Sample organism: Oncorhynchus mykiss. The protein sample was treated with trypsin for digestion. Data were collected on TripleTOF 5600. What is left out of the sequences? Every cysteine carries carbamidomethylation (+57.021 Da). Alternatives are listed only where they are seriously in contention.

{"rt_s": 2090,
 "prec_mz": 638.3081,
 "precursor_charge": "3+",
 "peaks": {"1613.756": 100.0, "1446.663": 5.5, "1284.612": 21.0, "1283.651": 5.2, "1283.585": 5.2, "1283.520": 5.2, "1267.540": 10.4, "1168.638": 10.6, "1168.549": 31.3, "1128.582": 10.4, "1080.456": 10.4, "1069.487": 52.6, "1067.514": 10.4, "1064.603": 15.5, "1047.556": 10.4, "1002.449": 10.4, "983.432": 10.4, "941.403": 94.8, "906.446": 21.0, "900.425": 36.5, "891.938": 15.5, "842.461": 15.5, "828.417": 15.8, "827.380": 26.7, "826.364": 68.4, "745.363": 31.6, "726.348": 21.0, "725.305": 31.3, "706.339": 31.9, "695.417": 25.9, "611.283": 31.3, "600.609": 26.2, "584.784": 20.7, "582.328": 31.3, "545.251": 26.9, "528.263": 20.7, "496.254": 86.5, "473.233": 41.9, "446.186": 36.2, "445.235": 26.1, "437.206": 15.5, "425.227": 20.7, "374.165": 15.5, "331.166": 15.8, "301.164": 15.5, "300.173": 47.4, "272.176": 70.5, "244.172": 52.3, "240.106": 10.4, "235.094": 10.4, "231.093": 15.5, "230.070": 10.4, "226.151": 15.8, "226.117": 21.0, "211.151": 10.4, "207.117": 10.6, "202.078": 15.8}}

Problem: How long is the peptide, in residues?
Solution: 16 residues long.

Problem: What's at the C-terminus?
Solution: Arginine, R.

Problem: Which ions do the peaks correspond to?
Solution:
m/z 496.254: y4
m/z 611.283: y5 +D
m/z 826.364: y7 +TN
m/z 941.403: y8 +D
m/z 1069.487: y9 +K
m/z 1168.549: y10 +V
m/z 584.784: y10++
m/z 1283.585: y11 +D
m/z 706.339: y12++ +K
m/z 1613.756: y14 +SD
m/z 900.425: y15++ +W
m/z 300.173: b2 +LW
m/z 745.363: b6
m/z 827.380: b7-NH3
m/z 1284.612: b11-H2O
m/z 272.176: a2

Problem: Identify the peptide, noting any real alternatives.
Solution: LWSDKDVKDTNDAYSR - 99%

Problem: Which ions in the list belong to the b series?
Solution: b2 and b6.